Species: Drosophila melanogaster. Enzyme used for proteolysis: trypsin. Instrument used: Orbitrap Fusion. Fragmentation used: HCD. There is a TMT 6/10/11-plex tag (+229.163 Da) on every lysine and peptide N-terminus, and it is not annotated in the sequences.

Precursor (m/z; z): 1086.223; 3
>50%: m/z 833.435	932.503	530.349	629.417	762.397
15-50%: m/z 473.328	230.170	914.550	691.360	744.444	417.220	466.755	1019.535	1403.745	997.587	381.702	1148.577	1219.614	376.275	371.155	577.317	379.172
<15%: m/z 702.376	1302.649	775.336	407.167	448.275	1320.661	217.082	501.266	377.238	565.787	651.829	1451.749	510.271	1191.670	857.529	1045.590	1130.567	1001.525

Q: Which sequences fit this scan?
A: FAENAAVSEATVEAGIPDGHM[Oxidation]GLDVGPK
Match confidence: 0.85
Other possibilities: FAENAAVSEATVEAGIPDGH[Oxidation]MGLDVGPK 0.10
Same sequence; the site is what is uncertain.

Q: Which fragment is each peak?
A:
- y(1), 376.275
- y(2), 473.328
- y(3), 530.349
- y(4), 629.417
- y(5), 744.444
- y(6), 857.529
- y(7), 914.550
- b(1), 377.238
- b(2), 448.275
- b(3), 577.317
- b(4), 691.360
- b(5), 762.397
- b(6), 833.435
- b(7), 932.503
- b(8), 1019.535
- b(9), 1148.577
- b(10), 1219.614
- b(11), 1320.661
- y(8)-CH4SO, 997.587
- y(10)-CH4SO, 1191.670
- y(12)-CH4SO, 1403.745
- b(8)-H2O, 1001.525
- b(9)-H2O, 1130.567
- b(11)-H2O, 1302.649
- internal SE, 217.082
- internal PDGH, 407.167
- tag ion, 230.170